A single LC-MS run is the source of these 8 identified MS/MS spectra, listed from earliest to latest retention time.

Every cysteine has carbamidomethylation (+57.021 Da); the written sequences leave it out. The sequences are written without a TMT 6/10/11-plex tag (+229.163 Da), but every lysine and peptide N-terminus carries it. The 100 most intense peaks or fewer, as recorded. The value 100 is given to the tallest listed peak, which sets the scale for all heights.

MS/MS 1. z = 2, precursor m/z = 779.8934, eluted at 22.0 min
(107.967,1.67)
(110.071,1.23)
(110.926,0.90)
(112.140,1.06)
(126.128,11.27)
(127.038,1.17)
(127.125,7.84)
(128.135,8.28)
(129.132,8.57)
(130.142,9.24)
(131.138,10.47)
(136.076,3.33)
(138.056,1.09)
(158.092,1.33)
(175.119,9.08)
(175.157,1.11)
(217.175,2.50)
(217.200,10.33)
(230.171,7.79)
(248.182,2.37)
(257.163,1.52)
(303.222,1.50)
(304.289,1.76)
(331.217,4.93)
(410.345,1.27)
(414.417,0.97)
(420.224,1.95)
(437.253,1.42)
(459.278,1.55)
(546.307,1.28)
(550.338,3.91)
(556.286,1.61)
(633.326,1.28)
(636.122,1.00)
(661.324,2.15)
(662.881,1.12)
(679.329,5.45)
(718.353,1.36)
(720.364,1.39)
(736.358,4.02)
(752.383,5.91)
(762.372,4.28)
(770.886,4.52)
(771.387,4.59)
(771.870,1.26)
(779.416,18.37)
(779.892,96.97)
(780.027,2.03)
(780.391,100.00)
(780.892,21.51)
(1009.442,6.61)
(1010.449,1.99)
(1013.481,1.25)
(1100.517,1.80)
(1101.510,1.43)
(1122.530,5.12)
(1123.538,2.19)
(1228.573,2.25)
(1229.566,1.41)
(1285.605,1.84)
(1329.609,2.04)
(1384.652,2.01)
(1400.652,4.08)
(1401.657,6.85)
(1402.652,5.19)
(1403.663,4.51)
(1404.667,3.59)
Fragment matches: 175.12 = y1 +R, 437.25 = y3 +YV, 550.34 = y4 +I, 1013.48 = y8, 1100.52 = y9 +S, 1228.57 = y10 +Q, 331.22 = b1 +T, 459.28 = b2 +Q, 546.31 = b3 +S, 720.36 = b5 +SS, 1009.44 = b7 +CE, 1122.53 = b8 +I, 1285.61 = b9 +Y, 1384.65 = b10 +V, 158.09 = y1-NH3, 257.16 = y2-NH3, 420.22 = y3-NH3, 303.22 = a1, 770.89 = precursor-H2O 2+, 779.89 = precursor 2+, 136.08 = immonium Y, 230.17 = whole tag, 126.13 = reporter, 127.13 = reporter, 128.14 = reporter, 129.13 = reporter, 130.14 = reporter, 131.14 = reporter, 771.39 = precursor-H2O 2+ isotope, 780.39 = precursor 2+ isotope, 780.89 = precursor 2+ 2nd isotope, 1010.45 = b7 isotope, 1123.54 = b8 isotope, 1229.57 = y10 isotope
Match: TQSSSCEIYVR
Confidence: 99%
Precursor error: +4.0 ppm
Intensity explained: 77%
Source protein: Peripheral plasma membrane protein CASK (Cask, A6JZX6)
Residues the ladder does not order: C6-E7

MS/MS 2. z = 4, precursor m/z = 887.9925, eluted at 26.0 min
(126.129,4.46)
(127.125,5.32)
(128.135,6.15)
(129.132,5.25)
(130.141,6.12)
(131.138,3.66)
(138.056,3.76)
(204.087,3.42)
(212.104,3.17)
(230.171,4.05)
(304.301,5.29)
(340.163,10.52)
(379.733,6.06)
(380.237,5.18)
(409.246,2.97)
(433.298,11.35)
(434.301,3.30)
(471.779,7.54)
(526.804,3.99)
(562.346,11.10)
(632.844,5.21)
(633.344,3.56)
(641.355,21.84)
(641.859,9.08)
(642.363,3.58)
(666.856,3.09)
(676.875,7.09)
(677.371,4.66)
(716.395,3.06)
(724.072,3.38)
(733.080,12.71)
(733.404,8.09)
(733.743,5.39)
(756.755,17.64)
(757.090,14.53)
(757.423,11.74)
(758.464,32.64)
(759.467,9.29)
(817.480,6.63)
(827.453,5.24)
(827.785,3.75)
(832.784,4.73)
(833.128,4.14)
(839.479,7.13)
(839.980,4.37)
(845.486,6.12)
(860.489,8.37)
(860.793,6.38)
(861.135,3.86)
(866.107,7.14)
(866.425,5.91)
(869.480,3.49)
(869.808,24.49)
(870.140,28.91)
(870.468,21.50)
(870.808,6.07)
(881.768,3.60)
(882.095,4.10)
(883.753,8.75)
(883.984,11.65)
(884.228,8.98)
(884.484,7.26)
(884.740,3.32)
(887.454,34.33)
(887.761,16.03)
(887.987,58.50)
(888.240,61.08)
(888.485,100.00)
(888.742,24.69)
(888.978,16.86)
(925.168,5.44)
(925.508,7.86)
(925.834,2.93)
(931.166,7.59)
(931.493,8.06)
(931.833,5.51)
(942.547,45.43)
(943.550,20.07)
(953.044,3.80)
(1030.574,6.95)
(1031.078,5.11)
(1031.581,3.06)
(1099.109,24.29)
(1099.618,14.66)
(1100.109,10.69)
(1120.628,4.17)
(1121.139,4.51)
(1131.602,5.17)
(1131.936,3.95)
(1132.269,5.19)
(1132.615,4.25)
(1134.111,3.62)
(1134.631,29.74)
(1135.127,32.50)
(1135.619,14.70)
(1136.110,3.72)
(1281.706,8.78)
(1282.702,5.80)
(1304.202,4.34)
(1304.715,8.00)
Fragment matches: 433.30 = y2 +GK, 562.35 = y3 +E, 758.46 = y5 +PV, 379.73 = y5 2+, 845.49 = y6 +S, 942.55 = y7 +P, 471.78 = y7 2+, 1281.71 = y10 +PNQ, 641.36 = y10 2+, 676.88 = y11 2+ +A, 817.48 = b3 +DKD, 409.25 = b3 2+, 839.48 = b9 2+, 1030.57 = b13 2+, 1099.11 = b14 2+ +H, 733.08 = b14 3+, 1134.63 = b15 2+ +A, 756.76 = b15 3+, 1304.20 = b18 2+ +PNQ, 869.81 = b18 3+, 931.17 = b20 3+ +PS, 526.80 = y8-H2O 2+, 632.84 = y10-NH3 2+, 887.99 = precursor 4+, 212.10 = internal-PN, 340.16 = internal-PNQ, 230.17 = whole tag, 126.13 = reporter, 127.13 = reporter, 128.14 = reporter, 129.13 = reporter, 130.14 = reporter, 131.14 = reporter, 380.24 = y5 2+ isotope, 434.30 = y2 isotope, 633.34 = y10-NH3 2+ isotope, 641.86 = y10 2+ isotope, 642.36 = y10 2+ 2nd isotope, 677.37 = y11 2+ isotope, 757.09 = b15 3+ isotope, 757.42 = b15 3+ 2nd isotope, 759.47 = y5 isotope, 839.98 = b9 2+ isotope, 870.14 = b18 3+ isotope, 870.47 = b18 3+ 2nd isotope, 870.81 = b18 3+ 3rd isotope, 888.24 = precursor 4+ isotope, 888.49 = precursor 4+ 2nd isotope, 888.74 = precursor 4+ 3rd isotope, 931.49 = b20 3+ isotope, 931.83 = b20 3+ 2nd isotope, 943.55 = y7 isotope, 1031.08 = b13 2+ isotope, 1031.58 = b13 2+ 2nd isotope, 1099.62 = b14 2+ isotope, 1135.13 = b15 2+ isotope, 1135.62 = b15 2+ 2nd isotope, 1282.70 = y10 isotope, 1304.72 = b18 2+ isotope
Match: DKDSEVSTKPEGVHAPNQPSPVEGK
Confidence: 99%
Precursor error: +3.2 ppm
Intensity explained: 76%
Source protein: Reticulon-1 (Rtn1, Q64548)
Residues the ladder does not order: D1-D3, S4-K9, P10-V13, P16-Q18, P21-V22, G24-K25

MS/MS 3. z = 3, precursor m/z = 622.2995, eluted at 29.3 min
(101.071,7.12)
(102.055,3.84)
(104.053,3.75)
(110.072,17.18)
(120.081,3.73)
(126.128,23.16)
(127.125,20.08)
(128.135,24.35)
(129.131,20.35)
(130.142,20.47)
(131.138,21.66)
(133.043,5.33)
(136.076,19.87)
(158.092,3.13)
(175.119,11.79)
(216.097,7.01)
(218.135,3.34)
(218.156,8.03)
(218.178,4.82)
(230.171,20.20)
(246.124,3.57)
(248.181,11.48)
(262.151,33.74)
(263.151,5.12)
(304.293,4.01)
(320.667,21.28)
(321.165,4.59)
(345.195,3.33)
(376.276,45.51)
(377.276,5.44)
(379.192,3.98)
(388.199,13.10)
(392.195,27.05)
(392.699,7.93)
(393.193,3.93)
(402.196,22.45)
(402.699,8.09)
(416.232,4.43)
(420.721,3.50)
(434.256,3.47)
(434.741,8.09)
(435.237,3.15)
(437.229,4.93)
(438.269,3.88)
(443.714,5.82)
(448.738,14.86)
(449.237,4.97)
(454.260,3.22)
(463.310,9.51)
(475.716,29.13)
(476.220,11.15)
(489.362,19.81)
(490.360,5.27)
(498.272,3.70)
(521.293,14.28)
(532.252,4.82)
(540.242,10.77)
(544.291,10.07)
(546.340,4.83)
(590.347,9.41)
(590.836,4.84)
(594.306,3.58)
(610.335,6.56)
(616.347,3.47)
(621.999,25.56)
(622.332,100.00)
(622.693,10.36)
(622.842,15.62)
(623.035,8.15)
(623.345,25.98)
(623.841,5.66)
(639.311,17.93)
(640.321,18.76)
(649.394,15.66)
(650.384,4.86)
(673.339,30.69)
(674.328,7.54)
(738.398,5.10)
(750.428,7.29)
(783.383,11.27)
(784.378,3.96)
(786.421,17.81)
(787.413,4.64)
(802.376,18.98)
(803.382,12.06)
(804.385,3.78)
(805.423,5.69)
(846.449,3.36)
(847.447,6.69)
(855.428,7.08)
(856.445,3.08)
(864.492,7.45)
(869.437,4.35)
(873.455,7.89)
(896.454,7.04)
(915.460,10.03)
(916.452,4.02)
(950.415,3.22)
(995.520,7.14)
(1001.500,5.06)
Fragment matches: 175.12 = y1 +R, 262.15 = y2 +S, 540.24 = y4 +YD, 639.31 = y5 +V, 802.38 = y6 +Y, 915.46 = y7 +L, 438.27 = b2 +AH, 263.15 = b3 2+ +S, 640.32 = b4 +D, 320.67 = b4 2+, 402.20 = b5 2+ +Y, 950.42 = b6 +M[+15.9949], 475.72 = b6 2+, 532.25 = b7 2+ +L, 158.09 = y1-NH3, 393.19 = b5-H2O 2+, 104.05 = immonium M, 110.07 = immonium H, 136.08 = immonium Y, 230.17 = whole tag, 126.13 = reporter, 127.13 = reporter, 128.14 = reporter, 129.13 = reporter, 130.14 = reporter, 131.14 = reporter, 321.17 = b4 2+ isotope, 402.70 = b5 2+ isotope, 476.22 = b6 2+ isotope, 803.38 = y6 isotope, 804.39 = y6 2nd isotope
Match: AHSDYM[+15.9949]LYVYDSR
Confidence: 99%
Precursor error: +5.5 ppm
Intensity explained: 39%
Source protein: Cell adhesion molecule 1 (Cadm1, A0ABK0L8B4)
Residues the ladder does not order: A1-H2, Y10-D11

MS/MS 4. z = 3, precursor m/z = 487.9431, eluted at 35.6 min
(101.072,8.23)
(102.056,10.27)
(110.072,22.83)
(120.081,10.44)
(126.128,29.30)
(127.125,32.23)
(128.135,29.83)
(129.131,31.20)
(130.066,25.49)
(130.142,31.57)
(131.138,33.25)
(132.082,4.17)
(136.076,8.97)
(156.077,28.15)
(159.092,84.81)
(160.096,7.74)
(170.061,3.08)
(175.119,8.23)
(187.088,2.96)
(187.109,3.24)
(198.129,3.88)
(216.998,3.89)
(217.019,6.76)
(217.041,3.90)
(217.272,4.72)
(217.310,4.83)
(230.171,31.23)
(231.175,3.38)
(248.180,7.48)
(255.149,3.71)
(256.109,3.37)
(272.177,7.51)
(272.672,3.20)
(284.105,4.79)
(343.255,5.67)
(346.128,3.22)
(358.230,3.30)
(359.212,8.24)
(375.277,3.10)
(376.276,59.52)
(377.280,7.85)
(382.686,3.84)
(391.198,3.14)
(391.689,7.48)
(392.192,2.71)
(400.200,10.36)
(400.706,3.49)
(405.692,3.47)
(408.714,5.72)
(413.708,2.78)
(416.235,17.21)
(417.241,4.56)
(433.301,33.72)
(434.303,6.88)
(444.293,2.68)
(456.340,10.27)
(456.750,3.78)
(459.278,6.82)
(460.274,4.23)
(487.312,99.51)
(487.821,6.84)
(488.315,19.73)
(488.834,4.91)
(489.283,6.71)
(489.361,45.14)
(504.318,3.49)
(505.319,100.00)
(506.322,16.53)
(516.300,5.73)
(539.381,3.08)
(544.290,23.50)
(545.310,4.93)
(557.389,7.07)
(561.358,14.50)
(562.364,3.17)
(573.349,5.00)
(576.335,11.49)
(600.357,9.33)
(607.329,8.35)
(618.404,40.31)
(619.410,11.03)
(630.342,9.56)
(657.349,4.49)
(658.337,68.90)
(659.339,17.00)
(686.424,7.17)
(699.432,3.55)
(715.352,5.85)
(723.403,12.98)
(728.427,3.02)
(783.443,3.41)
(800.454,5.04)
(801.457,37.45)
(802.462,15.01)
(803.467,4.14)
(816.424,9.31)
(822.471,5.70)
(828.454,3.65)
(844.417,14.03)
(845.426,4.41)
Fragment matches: 376.28 = y1 +K, 505.32 = y2 +E, 618.40 = y3 +L, 359.21 = b1 +E, 416.24 = b2 +G, 544.29 = b3 +Q, 658.34 = b4 +N, 844.42 = b5 +W, 487.31 = y2-H2O, 516.30 = a3, 630.34 = a4, 816.42 = a5, 101.07 = immonium Q, 102.06 = immonium E, 159.09 = immonium W, 230.17 = whole tag, 126.13 = reporter, 127.13 = reporter, 128.14 = reporter, 129.13 = reporter, 130.14 = reporter, 131.14 = reporter, 160.10 = immonium W isotope, 231.18 = whole tag isotope, 377.28 = y1 isotope, 417.24 = b2 isotope, 488.32 = y2-H2O isotope, 506.32 = y2 isotope, 619.41 = y3 isotope, 659.34 = b4 isotope, 845.43 = b5 isotope
Match: EGQNWLEK
Confidence: 99%
Precursor error: +3.1 ppm
Intensity explained: 61%
Residues the ladder does not order: none

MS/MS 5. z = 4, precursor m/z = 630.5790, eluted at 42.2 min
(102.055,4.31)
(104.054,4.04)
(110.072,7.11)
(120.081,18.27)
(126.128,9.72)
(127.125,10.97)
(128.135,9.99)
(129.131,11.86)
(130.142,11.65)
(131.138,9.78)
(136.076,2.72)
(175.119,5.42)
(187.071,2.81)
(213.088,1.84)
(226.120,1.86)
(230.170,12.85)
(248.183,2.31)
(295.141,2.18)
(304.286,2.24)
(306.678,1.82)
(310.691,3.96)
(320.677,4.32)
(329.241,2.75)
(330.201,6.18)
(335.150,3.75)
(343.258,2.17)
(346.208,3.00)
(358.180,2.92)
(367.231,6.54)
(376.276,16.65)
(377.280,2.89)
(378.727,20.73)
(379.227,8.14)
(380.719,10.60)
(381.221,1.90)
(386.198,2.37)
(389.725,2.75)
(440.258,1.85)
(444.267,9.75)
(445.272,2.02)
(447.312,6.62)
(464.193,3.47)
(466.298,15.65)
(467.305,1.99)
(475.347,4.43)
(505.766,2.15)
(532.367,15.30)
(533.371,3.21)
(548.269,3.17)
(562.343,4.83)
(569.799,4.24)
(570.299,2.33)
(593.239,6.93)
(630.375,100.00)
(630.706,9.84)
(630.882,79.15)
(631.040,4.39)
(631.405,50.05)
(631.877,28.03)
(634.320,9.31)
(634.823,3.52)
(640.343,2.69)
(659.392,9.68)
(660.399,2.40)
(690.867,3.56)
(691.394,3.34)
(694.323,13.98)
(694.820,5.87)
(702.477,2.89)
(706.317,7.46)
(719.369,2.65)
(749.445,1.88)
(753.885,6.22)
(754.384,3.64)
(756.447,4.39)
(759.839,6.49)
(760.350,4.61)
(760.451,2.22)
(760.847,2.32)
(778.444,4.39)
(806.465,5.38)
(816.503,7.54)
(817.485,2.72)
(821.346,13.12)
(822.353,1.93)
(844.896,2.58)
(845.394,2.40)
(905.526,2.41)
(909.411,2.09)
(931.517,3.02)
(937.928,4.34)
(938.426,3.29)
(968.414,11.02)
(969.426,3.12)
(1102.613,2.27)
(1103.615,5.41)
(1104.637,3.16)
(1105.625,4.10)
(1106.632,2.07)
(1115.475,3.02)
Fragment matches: 376.28 = y1 +K, 475.35 = y2 +V, 532.37 = y3 +G, 702.48 = y5 +GL, 548.27 = b8 2+, 694.32 = b10 2+ +YE, 759.84 = b11 2+ +M, 844.90 = b13 2+ +LG, 909.41 = b14 2+ +E, 937.93 = b15 2+ +G, 102.06 = immonium E, 104.05 = immonium M, 136.08 = immonium Y, 230.17 = whole tag, 126.13 = reporter, 127.13 = reporter, 128.14 = reporter, 129.13 = reporter, 130.14 = reporter, 131.14 = reporter, 377.28 = y1 isotope, 533.37 = y3 isotope, 694.82 = b10 2+ isotope, 845.39 = b13 2+ isotope, 938.43 = b15 2+ isotope
Match: RTGYESGDYEMLGEGLGVK
Confidence: 99%
Precursor error: +3.6 ppm
Intensity explained: 23%
Source protein: Dynactin subunit 2 (Dctn2, Q6AYH5)
Residues the ladder does not order: R1-D8, Y9-E10, L12-G13

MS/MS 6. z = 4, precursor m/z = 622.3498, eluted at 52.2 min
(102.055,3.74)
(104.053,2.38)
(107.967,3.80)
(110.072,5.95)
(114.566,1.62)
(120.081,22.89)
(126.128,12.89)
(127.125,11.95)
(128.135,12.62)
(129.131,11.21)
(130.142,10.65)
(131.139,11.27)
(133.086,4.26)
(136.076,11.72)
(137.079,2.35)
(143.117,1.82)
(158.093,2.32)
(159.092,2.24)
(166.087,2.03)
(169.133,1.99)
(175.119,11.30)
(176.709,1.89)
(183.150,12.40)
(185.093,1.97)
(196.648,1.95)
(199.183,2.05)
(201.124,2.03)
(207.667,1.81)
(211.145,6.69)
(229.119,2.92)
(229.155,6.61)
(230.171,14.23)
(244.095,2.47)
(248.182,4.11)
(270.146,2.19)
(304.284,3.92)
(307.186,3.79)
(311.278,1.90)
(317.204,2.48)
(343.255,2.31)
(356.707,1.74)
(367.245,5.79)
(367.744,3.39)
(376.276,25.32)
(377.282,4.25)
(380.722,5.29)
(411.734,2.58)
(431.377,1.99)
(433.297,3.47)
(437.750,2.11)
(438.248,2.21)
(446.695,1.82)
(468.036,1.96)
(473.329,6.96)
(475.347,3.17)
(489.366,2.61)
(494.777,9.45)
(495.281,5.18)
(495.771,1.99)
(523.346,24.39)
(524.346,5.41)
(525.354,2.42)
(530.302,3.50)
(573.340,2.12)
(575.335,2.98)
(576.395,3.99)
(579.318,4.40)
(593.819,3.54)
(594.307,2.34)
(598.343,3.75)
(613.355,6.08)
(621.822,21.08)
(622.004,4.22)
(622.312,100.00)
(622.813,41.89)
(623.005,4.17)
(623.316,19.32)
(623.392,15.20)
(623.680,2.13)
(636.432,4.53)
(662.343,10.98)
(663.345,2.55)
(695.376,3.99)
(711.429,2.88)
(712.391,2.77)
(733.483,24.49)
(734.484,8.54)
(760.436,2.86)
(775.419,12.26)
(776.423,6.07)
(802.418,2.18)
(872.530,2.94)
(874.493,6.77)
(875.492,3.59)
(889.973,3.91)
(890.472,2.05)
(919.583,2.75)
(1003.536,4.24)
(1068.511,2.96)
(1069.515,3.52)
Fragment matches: 376.28 = y1 +K, 523.35 = y2 +F, 636.43 = y3 +I, 733.48 = y4 +P, 367.25 = y4 2+, 919.58 = y6 +SV, 662.34 = b4, 775.42 = b5 +L, 874.49 = b6 +V, 1003.54 = b7 +E, 598.34 = b4-CH4SO, 711.43 = b5-CH4SO, 183.15 = internal-PI-CO, 201.12 = internal-SI, 211.15 = internal-PI, 229.12 = internal-DL, 244.10 = internal-EN, 102.06 = immonium E, 104.05 = immonium M, 120.08 = immonium F, 136.08 = immonium Y, 230.17 = whole tag, 126.13 = reporter, 127.13 = reporter, 128.14 = reporter, 129.13 = reporter, 130.14 = reporter, 131.14 = reporter, 137.08 = immonium Y isotope, 367.74 = y4 2+ isotope, 377.28 = y1 isotope, 524.35 = y2 isotope, 525.35 = y2 2nd isotope, 663.35 = b4 isotope, 734.48 = y4 isotope, 776.42 = b5 isotope, 875.49 = b6 isotope
Match: M[+15.9949]VADLVENSYSISVPIFK
Confidence: 99%
Precursor error: +6.3 ppm
Intensity explained: 45%
Source protein: Vigilin (Hdlbp, Q9Z1A6)
Residues the ladder does not order: M1-D4, N8-I12, S13-V14

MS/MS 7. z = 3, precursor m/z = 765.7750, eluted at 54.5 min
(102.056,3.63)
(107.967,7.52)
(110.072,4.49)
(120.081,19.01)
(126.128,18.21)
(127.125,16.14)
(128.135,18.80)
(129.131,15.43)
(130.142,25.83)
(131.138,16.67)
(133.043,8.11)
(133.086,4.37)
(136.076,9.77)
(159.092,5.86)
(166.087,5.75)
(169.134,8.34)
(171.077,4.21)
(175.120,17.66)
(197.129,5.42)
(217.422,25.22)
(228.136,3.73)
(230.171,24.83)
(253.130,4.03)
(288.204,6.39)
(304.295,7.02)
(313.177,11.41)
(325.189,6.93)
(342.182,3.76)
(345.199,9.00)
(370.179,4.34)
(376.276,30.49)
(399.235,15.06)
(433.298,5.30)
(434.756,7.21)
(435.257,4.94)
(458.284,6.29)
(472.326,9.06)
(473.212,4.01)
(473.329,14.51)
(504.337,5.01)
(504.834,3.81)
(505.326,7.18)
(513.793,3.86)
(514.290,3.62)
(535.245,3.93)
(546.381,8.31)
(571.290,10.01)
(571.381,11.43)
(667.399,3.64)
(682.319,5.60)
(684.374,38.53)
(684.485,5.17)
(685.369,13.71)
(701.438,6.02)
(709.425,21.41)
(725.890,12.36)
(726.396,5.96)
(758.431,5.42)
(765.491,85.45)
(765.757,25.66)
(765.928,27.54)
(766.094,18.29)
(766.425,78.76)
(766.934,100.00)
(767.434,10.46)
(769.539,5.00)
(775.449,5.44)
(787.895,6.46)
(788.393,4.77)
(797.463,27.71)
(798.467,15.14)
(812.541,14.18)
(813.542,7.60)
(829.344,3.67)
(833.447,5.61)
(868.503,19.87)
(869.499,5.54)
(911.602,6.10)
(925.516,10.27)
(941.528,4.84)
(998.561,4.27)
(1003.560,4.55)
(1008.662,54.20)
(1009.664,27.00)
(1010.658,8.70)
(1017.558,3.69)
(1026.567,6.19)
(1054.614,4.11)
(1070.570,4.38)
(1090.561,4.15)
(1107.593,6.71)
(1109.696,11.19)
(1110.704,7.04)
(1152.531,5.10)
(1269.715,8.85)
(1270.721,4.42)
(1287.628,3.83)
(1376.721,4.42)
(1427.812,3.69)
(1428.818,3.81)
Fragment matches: 175.12 = y1 +R, 288.20 = y2 +I, 472.33 = y4 +AL, 684.49 = y6 +LV, 812.54 = y7 +Q, 911.60 = y8 +V, 1008.66 = y9 +P, 1109.70 = y10 +T, 1269.72 = y11 +C, 1427.81 = y13 +GT, 345.20 = b1 +D, 571.29 = b3 +PE, 684.37 = b4 +L, 797.46 = b5 +L, 868.50 = b6 +A, 925.52 = b7 +G, 1026.57 = b8 +T, 1287.63 = b10 +CT, 325.19 = internal-PVQ, 102.06 = immonium E, 133.04 = immonium C(cam), 230.17 = whole tag, 126.13 = reporter, 127.13 = reporter, 128.14 = reporter, 129.13 = reporter, 130.14 = reporter, 131.14 = reporter, 798.47 = b5 isotope, 813.54 = y7 isotope, 869.50 = b6 isotope, 1009.66 = y9 isotope, 1010.66 = y9 2nd isotope, 1110.70 = y10 isotope, 1270.72 = y11 isotope, 1428.82 = y13 isotope
Match: DPELLAGTCTPVQLVALIR
Confidence: 99%
Precursor error: +7.0 ppm
Intensity explained: 39%
Residues the ladder does not order: P2-E3, L14-V15, A16-L17

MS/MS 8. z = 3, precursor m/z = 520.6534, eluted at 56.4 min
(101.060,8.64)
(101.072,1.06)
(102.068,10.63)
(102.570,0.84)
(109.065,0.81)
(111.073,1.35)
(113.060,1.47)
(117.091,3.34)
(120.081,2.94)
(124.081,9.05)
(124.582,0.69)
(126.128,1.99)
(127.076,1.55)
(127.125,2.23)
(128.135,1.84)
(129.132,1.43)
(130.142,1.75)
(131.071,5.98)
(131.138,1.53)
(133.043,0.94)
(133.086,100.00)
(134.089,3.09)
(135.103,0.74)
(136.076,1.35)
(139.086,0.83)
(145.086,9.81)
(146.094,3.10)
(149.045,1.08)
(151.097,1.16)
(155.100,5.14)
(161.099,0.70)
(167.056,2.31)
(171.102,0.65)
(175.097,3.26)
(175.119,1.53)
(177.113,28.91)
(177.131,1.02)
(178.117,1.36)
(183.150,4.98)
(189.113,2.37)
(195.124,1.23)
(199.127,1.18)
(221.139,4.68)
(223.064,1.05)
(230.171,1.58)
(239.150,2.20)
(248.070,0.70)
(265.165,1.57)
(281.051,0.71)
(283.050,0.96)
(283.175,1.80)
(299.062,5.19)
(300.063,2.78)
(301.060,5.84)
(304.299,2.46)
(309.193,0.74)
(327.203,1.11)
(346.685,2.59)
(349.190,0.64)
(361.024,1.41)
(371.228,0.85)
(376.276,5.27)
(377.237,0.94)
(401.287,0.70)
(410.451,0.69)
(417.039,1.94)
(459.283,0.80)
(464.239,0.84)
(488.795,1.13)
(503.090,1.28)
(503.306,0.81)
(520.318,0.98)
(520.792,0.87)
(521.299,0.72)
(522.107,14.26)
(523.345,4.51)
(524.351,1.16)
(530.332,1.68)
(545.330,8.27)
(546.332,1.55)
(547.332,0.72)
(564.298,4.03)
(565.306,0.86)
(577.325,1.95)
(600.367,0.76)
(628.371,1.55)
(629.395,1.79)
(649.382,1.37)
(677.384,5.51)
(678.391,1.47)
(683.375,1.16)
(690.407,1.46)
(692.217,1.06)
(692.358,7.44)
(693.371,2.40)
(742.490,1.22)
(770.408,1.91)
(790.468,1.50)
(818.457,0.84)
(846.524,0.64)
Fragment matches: 175.12 = y1 +R, 401.29 = y3 +IL, 530.33 = y4 +E, 629.40 = y5 +V, 742.49 = y6 +L, 464.24 = b2 +M[+15.9949]S, 577.33 = b3 +L, 690.41 = b4 +L, 818.46 = b5 +Q, 101.07 = immonium Q, 230.17 = whole tag, 126.13 = reporter, 127.13 = reporter, 128.14 = reporter, 129.13 = reporter, 130.14 = reporter, 131.14 = reporter
Match: M[+15.9949]SLLQLVEILR
Confidence: 90%
Precursor error: +4.1 ppm
Intensity explained: 7%
Source protein: Unconventional myosin-Ic (Myo1c, Q63355)
Residues the ladder does not order: M1-S2
Apparently also in the isolation window: NYGLLSCFK [z=3] - 376.28 = y1, 523.35 = y2, 564.30 = b3, 677.38 = b4, 683.38 = y3, 770.41 = y4, 790.47 = b5

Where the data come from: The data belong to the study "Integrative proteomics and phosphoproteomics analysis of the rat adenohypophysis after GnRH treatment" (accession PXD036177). Source species: Rattus norvegicus. Experimental condition: material: adenohypophysis; multiplexed conditions: negative control and GnRH (gonadorelin) treated. Protein digestion was performed with trypsin. The mass spectrometer used was Q Exactive HF, with HCD as the fragmentation method.